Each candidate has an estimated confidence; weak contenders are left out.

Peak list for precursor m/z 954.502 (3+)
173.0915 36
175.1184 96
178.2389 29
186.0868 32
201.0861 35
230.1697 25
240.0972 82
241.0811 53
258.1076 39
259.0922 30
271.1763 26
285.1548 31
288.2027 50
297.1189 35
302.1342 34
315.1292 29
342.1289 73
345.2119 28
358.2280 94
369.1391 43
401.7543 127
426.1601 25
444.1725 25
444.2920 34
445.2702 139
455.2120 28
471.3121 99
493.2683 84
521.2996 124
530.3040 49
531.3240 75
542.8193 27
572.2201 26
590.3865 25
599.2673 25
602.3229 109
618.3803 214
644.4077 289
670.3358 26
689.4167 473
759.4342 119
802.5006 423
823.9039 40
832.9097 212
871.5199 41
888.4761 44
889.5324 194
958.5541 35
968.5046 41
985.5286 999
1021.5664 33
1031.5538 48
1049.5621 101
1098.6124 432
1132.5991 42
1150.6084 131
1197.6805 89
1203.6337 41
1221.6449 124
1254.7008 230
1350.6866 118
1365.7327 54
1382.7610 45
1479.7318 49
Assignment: (+229.16)-QLFALSC(+57.02)TAEEQGVLPEDLSGVIR (99%)
PTMs: a TMT 6/10/11-plex tag on the N-terminus and carbamidomethylation on C7; Elemental formula: C122[13C]4H206N31[15N]O41S; Monoisotopic mass: 2860.4843 Da; Share of listed intensity explained: 84%; Bonds covered: 22 of 23; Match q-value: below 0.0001; Protein: Guanine nucleotide-binding protein G(i) subunit alpha-2 (GNAI2, A0ABI8ARD0); Position in protein: 187-210; Organism: Felis catus; Precursor neutral mass: 2860.484 Da
Peak identities: int TA at 173.0915; y1 at 175.1184; int QG at 186.0868; int AE at 201.0861; intact tag at 230.1697; int EQ-H2O at 240.0972; int EE-H2O at 241.0811; int EQ at 258.1076; int EE at 259.0922; y2-NH3 at 271.1763; int QGV at 285.1548; y2 at 288.2027; int EQG-H2O at 297.1189; int TAE at 302.1342; int EQG at 315.1292; int PED at 342.1289; b1 at 358.2280; int EEQG at 444.1725; y4 at 444.2920; int LPED at 455.2120; b2 at 471.3121; y9++ at 493.2683; y5 at 531.3240; a3 at 590.3865; int PEDLSG at 599.2673; b3 at 618.3803; y6 at 644.4077; b4 at 689.4167; y7 at 759.4342; b5 at 802.5006; b6-H2O at 871.5199; y8 at 888.4761; b6 at 889.5324; y9-NH3 at 968.5046; y9 at 985.5286; a7 at 1021.5664; b7-H2O at 1031.5538; b7 at 1049.5621; y10 at 1098.6124; b8-H2O at 1132.5991; b8 at 1150.6084; y11 at 1197.6805; b9-H2O at 1203.6337; b9 at 1221.6449; y12 at 1254.7008; b10 at 1350.6866; y13-NH3 at 1365.7327; y13 at 1382.7610; b11 at 1479.7318

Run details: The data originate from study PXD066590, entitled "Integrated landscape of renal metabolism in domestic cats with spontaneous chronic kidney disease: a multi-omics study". organism=Felis catus. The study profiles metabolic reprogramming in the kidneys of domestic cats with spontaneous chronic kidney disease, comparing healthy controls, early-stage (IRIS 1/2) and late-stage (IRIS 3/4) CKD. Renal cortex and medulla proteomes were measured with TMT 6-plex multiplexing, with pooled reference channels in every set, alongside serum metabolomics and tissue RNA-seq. Sample conditions: material: kidney cortex. The digestion used trypsin. Spectra from Orbitrap Fusion Lumos.